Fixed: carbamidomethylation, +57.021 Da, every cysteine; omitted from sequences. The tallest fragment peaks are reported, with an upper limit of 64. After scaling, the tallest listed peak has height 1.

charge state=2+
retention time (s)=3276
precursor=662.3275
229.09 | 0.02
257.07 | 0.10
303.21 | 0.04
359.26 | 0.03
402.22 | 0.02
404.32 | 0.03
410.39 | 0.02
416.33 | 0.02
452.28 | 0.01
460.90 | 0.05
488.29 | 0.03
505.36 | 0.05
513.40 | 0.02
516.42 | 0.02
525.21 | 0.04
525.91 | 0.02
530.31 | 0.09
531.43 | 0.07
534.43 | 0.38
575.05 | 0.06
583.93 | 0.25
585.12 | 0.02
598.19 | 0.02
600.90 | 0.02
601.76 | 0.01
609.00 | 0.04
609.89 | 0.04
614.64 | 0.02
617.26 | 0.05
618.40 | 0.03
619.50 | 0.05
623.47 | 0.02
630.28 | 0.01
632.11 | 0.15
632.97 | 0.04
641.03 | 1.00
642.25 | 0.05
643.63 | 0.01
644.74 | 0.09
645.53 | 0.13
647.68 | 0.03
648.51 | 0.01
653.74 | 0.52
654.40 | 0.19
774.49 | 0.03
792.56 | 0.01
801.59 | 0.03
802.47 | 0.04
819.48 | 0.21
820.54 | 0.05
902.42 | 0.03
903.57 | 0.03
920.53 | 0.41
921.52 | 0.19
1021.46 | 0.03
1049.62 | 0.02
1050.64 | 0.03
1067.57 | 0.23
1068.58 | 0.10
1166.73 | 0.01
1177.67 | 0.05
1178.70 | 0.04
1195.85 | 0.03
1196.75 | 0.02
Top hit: [Carbamyl]-NVFTCENIRK
Estimated probability: 90%
Modified residues: carbamylation on the N-terminus | Formula: C55H90N18O18S | Protein: Isochorismatase (dhbB, P45743) | Location: 228-237 | Taxon: Bacillus subtilis | Precursor neutral mass: 1322.640 Da | Order not fixed by the main ion series: C5-E6
Labelled peaks: 303.21 y_2 +RK, 416.33 y_3 +I, 530.31 y_4 +N, 819.48 y_6 +CE, 920.53 y_7 +T, 460.90 y_7++, 1067.57 y_8 +F, 534.43 y_8++, 583.93 y_9++ +V, 257.07 b_2 +[Carbamyl]-NV, 404.32 b_3 +F, 505.36 b_4 +T, 1021.46 b_8, 1177.67 b_9 +R, 801.59 y_6-H2O, 802.47 y_6-NH3, 902.42 y_7-H2O, 903.57 y_7-NH3, 1049.62 y_8-H2O, 1050.64 y_8-NH3, 488.29 b_4-NH3, 653.74 precursor-H2O++, 820.54 y_6 iso1, 921.52 y_7 iso1, 1068.58 y_8 iso1, 1178.70 b_9 iso1

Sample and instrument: Material from Bacillus subtilis subsp. subtilis str. 168 was analysed. Protease: trypsin. Fragmentation was done with CID. MS2 resolution: low (0.5 m/z tolerance).